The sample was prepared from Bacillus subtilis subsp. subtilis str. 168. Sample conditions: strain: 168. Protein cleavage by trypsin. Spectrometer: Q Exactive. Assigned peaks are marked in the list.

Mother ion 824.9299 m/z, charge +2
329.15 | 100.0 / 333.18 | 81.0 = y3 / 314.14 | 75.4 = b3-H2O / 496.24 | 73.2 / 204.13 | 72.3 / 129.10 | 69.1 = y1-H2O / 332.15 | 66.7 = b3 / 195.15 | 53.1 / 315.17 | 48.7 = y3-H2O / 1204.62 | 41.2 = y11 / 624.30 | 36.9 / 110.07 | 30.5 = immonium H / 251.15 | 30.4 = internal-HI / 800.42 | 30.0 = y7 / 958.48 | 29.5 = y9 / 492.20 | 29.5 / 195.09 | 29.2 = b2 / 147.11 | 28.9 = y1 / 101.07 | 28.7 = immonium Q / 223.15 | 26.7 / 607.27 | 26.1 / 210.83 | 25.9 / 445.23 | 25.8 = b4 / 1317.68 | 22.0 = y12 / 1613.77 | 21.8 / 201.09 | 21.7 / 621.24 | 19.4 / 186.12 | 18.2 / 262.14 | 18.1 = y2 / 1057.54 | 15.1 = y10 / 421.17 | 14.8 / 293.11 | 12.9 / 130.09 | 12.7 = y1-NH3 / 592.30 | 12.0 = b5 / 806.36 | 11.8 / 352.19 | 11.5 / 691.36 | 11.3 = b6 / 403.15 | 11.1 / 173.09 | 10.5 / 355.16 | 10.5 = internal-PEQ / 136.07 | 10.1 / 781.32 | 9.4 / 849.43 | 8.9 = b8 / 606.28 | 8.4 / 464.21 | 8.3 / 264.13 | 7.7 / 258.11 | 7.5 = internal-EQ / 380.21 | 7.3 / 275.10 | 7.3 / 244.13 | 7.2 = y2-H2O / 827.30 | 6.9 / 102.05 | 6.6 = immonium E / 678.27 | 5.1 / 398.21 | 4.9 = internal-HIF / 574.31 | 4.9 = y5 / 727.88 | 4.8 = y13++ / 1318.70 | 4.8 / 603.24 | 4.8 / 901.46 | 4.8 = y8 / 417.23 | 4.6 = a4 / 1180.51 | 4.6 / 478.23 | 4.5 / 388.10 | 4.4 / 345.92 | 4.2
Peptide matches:
- GHHIFVGTPEQLADK, probability 0.90
Share of listed intensity explained: 53%
Protein match: N-acetyl-S-(2-succino)cysteine monooxygenase (scmK, P54950)
Measured neutral mass: 1647.845 Da